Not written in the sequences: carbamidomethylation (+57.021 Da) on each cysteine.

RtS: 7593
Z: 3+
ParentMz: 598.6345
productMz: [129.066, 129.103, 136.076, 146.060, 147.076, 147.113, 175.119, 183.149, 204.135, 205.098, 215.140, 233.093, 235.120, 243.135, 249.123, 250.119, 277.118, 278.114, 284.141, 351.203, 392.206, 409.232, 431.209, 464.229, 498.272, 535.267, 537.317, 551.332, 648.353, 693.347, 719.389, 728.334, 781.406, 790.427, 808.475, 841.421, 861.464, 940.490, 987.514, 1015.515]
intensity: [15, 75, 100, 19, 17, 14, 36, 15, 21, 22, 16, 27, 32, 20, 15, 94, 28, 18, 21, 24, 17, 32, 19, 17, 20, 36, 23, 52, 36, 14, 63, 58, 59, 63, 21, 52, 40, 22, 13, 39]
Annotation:
- y1 +R, 175.119
- y4 +GTM, 464.229
- y5 +A, 535.267
- y6 +L, 648.353
- y7 +A, 719.389
- y8 +A, 790.427
- y9 +A, 861.464
- a1, 129.103
Rank 1: [+43.0058]-LNNGRFGMAAALAGTMR
Reliability: fairly high
PTMs: carbamylation on the N-terminus | Monoisotopic mass: 1792.8825 Da | Mass error: -0.5 ppm | Bonds covered: 7 of 16 | Source protein: Very long-chain specific acyl-CoA dehydrogenase, mitochondrial (ACADVL, P49748) | Protein positions: 337-353 | Taxon: Homo sapiens

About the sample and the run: Organism of origin: Homo sapiens. Conditions of this sample: material: colon mucosa biopsy (sigmoid); clinical group: healthy control; method: nanoLC C18, Q Exactive Plus, positive DDA, label-free. Ions fragmented via HCD.